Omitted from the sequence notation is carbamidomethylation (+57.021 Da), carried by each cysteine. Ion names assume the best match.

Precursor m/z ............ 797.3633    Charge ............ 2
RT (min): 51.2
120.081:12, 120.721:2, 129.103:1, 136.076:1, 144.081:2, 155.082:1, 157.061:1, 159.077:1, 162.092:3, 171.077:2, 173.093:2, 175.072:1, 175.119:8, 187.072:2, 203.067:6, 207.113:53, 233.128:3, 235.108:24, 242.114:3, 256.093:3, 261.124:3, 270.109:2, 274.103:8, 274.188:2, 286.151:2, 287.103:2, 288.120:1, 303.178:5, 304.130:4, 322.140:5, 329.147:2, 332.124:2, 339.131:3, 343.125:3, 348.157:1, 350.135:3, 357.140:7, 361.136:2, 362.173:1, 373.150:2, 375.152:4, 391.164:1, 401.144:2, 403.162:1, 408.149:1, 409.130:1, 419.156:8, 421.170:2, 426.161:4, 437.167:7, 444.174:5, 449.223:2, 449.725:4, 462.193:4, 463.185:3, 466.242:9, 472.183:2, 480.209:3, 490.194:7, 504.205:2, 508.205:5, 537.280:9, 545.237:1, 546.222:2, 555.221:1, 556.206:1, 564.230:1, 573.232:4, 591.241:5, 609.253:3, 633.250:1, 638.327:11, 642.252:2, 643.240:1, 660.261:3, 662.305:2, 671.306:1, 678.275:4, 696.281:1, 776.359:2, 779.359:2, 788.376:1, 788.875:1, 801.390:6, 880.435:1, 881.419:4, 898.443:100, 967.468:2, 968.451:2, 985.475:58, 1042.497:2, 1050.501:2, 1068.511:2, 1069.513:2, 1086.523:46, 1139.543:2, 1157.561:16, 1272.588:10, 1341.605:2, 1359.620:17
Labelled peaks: {"898.443": "y7", "985.475": "y8", "207.113": "a2", "1086.523": "y9", "235.108": "b2", "1359.620": "y12", "1157.561": "y10", "120.081": "F immonium", "638.327": "y5", "1272.588": "y11", "466.242": "y3", "537.280": "y4", "175.119": "y1", "419.156": "b4-H2O", "274.103": "int SDA", "490.194": "b5-H2O", "437.167": "b4", "801.390": "y6", "203.067": "int SD", "322.140": "b3", "508.205": "b5", "591.241": "b6-H2O", "303.178": "y2", "304.130": "b3-H2O", "678.275": "b7-H2O", "375.152": "int SDAT", "881.419": "y7-NH3", "449.725": "y7++", "261.124": "int PY", "350.135": "int FSD", "233.128": "int PY-CO", "480.209": "a5", "609.253": "b6", "256.093": "int SDA-H2O", "1341.605": "y12-H2O", "270.109": "int DAT-H2O", "968.451": "y8-NH3", "332.124": "int FSD-H2O", "421.170": "int FSDA", "173.093": "int AT", "187.072": "int DA", "1139.543": "y10-H2O", "1069.513": "y9-H2O isotope", "967.468": "y8-H2O", "1068.511": "y9-H2O", "286.151": "y2-NH3", "175.072": "int SD-CO", "348.157": "int SPY", "880.435": "y7-H2O", "671.306": "y12-H2O++", "288.120": "int DAT", "362.173": "int PYT", "159.077": "int DA-CO", "136.076": "Y immonium", "696.281": "b7", "155.082": "int AT-H2O"}
Peptide candidates:
1. SFSDATSPYTAYQR (confidence 0.99)
PTMs: none
Molecular formula: C70H100N18O25
Monoisotopic mass: 1592.7107 Da
Explained intensity: 84%
Bonds covered: 12 of 13
Source protein: Putative membrane protein (PBR_0437, D8DUF7)
Observed mass: 1592.712 Da
Residues the ladder does not order: S1-F2

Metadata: The sample is from Segatella baroniae B14. The sample: strain: B14; material: cells; medium: M2-B. Digest: trypsin. Spectra were acquired by HCD fragmentation; the instrument was Q Exactive HF.